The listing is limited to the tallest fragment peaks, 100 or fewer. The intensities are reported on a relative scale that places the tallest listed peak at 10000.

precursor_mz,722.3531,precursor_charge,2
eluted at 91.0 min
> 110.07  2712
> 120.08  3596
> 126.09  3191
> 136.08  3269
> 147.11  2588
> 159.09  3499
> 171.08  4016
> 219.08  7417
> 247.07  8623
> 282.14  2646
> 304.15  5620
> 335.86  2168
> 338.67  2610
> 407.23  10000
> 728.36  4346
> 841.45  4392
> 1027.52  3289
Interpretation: DMVAWLGYTPYK
Reliability: near certain
Mods: none | Chemical formula: C69H98N14O18S | Theoretical neutral mass: 1442.6904 Da | Intensity explained: 64% | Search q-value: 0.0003
Explained peaks: imm(Y) at 136.08, y(1) at 147.11, imm(W) at 159.09, a(2) at 219.08, b(2) at 247.07, y(3) at 407.23, y(6) at 728.36, y(7) at 841.45, y(8) at 1027.52

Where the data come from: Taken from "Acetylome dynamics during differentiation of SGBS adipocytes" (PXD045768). Material from Homo sapiens was analysed. Recorded for this sample: strain: SGBS; material: differentiating adipocytes (cells); treatment: adipogenic differentiation; extract: acetyl-lysine immunoaffinity enriched peptides. Peptides were produced with trypsin as the protease. Tandem mass spectra were obtained on Q Exactive HF.